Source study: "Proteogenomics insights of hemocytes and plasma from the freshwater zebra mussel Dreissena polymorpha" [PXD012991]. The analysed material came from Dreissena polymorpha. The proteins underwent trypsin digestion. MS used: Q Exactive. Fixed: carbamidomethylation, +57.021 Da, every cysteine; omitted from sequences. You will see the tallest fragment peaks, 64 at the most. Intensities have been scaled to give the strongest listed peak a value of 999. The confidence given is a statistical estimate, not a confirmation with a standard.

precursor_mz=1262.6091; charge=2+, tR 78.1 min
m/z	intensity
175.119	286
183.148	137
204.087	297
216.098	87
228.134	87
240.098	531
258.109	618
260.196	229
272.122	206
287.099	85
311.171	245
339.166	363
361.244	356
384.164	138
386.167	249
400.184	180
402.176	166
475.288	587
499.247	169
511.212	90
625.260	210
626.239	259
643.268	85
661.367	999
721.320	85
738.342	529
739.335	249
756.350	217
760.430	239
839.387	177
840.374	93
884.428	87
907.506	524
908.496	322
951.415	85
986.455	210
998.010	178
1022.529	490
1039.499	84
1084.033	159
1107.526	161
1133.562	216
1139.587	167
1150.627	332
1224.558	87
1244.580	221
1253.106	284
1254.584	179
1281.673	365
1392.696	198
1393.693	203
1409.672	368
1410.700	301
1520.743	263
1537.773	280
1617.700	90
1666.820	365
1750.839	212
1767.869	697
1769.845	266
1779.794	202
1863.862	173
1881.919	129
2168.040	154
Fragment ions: {"260.196": "y2", "361.244": "y3", "475.288": "y4", "661.367": "y5", "760.430": "y6", "907.506": "y7", "1022.529": "y8", "1150.627": "y9", "1281.673": "y10", "1537.773": "y12", "1666.820": "y13", "1767.869": "y14", "884.428": "y14++", "998.010": "y16++", "1084.033": "y18++", "1133.562": "y19++", "258.109": "b2", "643.268": "b6", "756.350": "b7", "986.455": "b9", "1392.696": "y11-NH3", "1520.743": "y12-NH3", "1750.839": "y14-NH3", "240.098": "b2-H2O", "339.166": "b3-H2O", "511.212": "b5-H2O", "625.260": "b6-H2O", "626.239": "b6-NH3", "738.342": "b7-H2O", "739.335": "b7-NH3", "839.387": "b8-H2O", "840.374": "b8-NH3", "1224.558": "b11-H2O", "1253.106": "precursor-H2O++", "216.098": "int. NT", "228.134": "int. QV", "272.122": "int. VGD", "287.099": "int. GDN", "384.164": "int. WNT-H2O", "386.167": "int. EQQ", "400.184": "int. QVGD", "402.176": "int. WNT", "1393.693": "y11-NH3 13C"}
Hits: {"EQVGDNITEQQMKDFVWNTLK isolated at M+1": 0.90}
Molecular formula: C110H171N29O37S | Backbone bonds with an ion: 16 of 20 | Measured neutral mass: 2523.204 Da (M+1 peak) | Order not fixed by the main ion series: E1-Q2, G4-D5, L20-K21